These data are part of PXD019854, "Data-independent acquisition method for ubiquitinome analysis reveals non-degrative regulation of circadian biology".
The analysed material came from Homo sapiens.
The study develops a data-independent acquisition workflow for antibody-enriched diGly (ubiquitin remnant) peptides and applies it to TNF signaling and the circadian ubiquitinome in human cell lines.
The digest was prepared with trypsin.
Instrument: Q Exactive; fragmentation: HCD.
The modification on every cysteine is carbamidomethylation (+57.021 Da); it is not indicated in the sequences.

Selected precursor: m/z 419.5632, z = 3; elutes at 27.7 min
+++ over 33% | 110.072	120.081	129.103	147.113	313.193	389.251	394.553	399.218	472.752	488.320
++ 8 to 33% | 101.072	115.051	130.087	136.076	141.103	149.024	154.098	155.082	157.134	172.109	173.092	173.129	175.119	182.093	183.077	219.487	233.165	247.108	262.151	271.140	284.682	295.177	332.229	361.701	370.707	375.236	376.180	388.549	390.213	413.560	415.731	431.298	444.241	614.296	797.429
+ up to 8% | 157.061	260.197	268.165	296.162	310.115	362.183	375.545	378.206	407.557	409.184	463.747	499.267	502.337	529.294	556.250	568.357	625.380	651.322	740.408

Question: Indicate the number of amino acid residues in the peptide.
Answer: 10 residues long.

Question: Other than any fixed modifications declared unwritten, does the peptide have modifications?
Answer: Yes, the peptide has a diglycine remnant of ubiquitin on K9.

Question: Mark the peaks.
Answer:
a1: 101.072
H immonium: 110.072
F immonium: 120.081
y1-H2O: 129.103
y1-NH3: 130.087
y1: 147.113
a2: 172.109
b2-H2O: 182.093
b2-NH3: 183.077
b3-H2O: 295.177
b3-NH3: 296.162
GDH internal: 310.115
y5-H2O++: 361.701
y5++: 370.707
b7-H2O++: 376.180
y2: 389.251
y6-H2O++: 390.213
y6++: 399.218
GDHV internal: 409.184
precursor-H2O+++: 413.560
y7-H2O++: 463.747
y7++: 472.752
y3: 488.320
b5-H2O: 499.267
y8++: 529.294
b6-H2O: 614.296
y4: 625.380
y5: 740.408
y6: 797.429

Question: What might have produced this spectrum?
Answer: QALFGDHVK[+114.0429]K
Estimated confidence: 99%
Also possible: none close

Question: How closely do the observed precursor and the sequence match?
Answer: +0.4 ppm, based on a calculated m/z of 419.5630.

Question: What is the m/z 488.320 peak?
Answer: The identity of the m/z 488.320 peak is y3: the last 3 residues (VKK), charge 1+.